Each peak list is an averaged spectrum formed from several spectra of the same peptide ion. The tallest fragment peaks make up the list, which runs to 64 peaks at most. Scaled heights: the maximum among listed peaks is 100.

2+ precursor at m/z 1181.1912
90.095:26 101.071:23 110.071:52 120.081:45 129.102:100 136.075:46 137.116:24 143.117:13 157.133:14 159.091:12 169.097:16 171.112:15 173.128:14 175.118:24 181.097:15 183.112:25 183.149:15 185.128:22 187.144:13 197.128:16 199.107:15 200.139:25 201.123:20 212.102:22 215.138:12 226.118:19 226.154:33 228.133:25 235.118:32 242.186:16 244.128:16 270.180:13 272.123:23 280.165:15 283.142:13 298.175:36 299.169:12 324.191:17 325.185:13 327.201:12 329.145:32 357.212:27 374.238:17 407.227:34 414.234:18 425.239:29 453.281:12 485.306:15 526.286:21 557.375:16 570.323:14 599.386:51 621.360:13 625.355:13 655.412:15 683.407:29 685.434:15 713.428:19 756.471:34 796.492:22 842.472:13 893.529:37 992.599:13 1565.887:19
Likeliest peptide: LKDGVGLLPTVLDVVENPKNLK - 0.99
Modifications: none
Molecular formula: C107H185N27O32
Calculated mass: 2360.3679 Da
Intensity explained: 38%
Protein match: D-methionine-binding lipoprotein MetQ (metQ, P28635)
Residues: 157-178
Species: Escherichia coli
Order not shown by the fragments: L1-K2, V5-G6, P9-V15, P18-K19, N20-K22
Fragment assignments:
mz,ion
374.238,y3
599.386,y5
713.428,y6
842.472,y7
1565.887,y14
242.186,b2
357.212,b3
414.234,b4
570.323,b6
683.407,b7
796.492,b8
129.102,y1-H2O
485.306,y4-NH3
655.412,a7
270.180,VGL internal
272.123,DGV internal
280.165,PTV-H2O internal
298.175,PTV internal
327.201,GVGL internal
329.145,DGVG internal
453.281,PKNL internal
526.286,PTVLD internal
625.355,PTVLDV internal

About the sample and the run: organism=Escherichia coli. Fragment ions were generated by HCD.